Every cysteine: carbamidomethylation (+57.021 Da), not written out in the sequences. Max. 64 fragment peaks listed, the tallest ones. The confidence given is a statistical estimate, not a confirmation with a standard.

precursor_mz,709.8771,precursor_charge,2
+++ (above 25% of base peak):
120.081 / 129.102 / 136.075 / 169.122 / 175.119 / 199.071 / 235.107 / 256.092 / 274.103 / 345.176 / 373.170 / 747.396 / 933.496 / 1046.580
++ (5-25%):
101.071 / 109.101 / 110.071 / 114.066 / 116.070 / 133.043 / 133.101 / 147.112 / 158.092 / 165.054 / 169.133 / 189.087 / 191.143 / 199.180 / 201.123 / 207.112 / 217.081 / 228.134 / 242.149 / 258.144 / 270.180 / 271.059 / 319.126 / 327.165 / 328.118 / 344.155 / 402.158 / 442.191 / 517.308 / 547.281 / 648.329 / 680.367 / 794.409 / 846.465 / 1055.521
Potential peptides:
  DTGVISVVTSGLDR, high
Chemical formula: C59H103N17O23 | Intensity explained: 53% | Backbone bonds with an ion: 9 of 13 | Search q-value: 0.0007 | Species: Rattus norvegicus | Neutral mass: 1417.740 Da
Ions assigned: y_1-17 = 158.092, y_1 = 175.119, a_2 = 189.087, b_2-18 = 199.071, internal-IS = 201.123, b_2 = 217.081, b_3-18 = 256.092, internal-TGV = 258.144, internal-GVI = 270.180, b_3 = 274.103, a_4 = 345.176, b_4 = 373.170, y_5 = 547.281, y_6 = 648.329, y_7 = 747.396, y_8 = 846.465, y_9 = 933.496, y_10 = 1046.580

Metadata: In terms of species, the sample is from Rattus norvegicus. Conditions of this sample: method: nanoLC-MS/MS, data-dependent acquisition, label-free. Enzyme used for proteolysis: trypsin.